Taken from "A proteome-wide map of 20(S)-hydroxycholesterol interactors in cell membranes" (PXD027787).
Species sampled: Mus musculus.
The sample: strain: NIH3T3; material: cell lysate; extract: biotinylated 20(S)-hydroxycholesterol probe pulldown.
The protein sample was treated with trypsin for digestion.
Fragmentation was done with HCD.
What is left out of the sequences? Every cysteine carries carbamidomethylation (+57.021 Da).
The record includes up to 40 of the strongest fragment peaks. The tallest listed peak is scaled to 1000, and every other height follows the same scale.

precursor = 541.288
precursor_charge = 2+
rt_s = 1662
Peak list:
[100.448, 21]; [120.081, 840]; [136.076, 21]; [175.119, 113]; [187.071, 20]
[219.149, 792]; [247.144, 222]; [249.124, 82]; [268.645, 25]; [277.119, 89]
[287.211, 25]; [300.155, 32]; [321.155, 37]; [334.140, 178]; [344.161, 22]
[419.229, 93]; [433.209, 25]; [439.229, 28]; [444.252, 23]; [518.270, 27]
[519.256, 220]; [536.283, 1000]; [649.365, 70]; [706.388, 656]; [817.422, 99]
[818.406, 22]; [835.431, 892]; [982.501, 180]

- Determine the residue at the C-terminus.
  It is arginine (R).

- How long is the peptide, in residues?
  The peptide has 9 residues.

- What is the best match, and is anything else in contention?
  VFEGIPTYR
Certainty: 0.99

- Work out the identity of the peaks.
  imm(F) = 120.081, imm(Y) = 136.076, y1 = 175.119, EG internal = 187.071, a2 = 219.149, b2 = 247.144, FE-CO internal = 249.124, y4 2+ = 268.645, FE internal = 277.119, EGI internal = 300.155, y2-NH3 = 321.155, FEG internal = 334.140, b4 = 433.209, y3 = 439.229, y4-H2O = 518.270, y4-NH3 = 519.256, y4 = 536.283, y5 = 649.365, y6 = 706.388, y7-H2O = 817.422, y7-NH3 = 818.406, y7 = 835.431, y8 = 982.501

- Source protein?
  Scavenger receptor class B member 1 (Scarb1, Q61009), residues 292 to 300.

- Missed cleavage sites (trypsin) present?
  No, none.

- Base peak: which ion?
  The ion at m/z 536.283 is y4, corresponding to the last 4 residues (PTYR), charge 1+.

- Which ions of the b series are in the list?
  b2 and b4.